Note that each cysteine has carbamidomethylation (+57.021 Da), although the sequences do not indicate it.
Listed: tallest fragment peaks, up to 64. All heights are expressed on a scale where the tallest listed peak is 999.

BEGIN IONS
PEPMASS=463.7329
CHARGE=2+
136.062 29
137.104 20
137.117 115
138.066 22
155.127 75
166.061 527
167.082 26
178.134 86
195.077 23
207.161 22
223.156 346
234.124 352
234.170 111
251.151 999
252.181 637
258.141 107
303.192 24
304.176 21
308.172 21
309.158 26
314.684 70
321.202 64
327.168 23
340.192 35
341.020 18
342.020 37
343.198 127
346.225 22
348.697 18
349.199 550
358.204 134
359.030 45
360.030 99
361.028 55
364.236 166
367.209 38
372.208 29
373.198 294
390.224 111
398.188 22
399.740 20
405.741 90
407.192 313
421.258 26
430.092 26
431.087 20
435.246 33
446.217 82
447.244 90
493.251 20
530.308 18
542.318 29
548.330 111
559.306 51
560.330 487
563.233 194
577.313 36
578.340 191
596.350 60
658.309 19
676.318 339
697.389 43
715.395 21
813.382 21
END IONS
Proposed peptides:
- IHLGSS[+79.9663]PK[+8.0142]: 85%
- IHLGS[+79.9663]SPK[+8.0142]: 10%
These differ only in where the modification sits.
PTMs: phosphorylation on S6 and a heavy SILAC label on K8
Formula: C31[13C]6H64N9[15N]2O14P
Intensity explained: 50%
Measured neutral mass: 925.451 Da
Residues whose order the peaks leave open: S5-S6
Fragment assignments, taking the likeliest candidate: y1-H2O (137.12), y1 (155.13), a2 (223.16), y2-H2O (234.17), b2 (251.15), y2 (252.18), internal-LGS (258.14), internal-HLG (308.17), y3-H3PO4 (321.20), b3-H2O (346.23), y7-H3PO4²⁺ (358.20), b3 (364.24), y7-H2O²⁺ (398.19), y7²⁺ (407.19), b4 (421.26), y5 (563.23), b6-H3PO4 (577.31), y6-H3PO4 (578.34), y6-H2O (658.31), y6 (676.32), y7-H3PO4 (715.40), y7 (813.38)

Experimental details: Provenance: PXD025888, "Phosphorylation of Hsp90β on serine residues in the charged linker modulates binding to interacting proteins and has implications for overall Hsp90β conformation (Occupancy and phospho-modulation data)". Sample from Homo sapiens. Recorded on Orbitrap Fusion.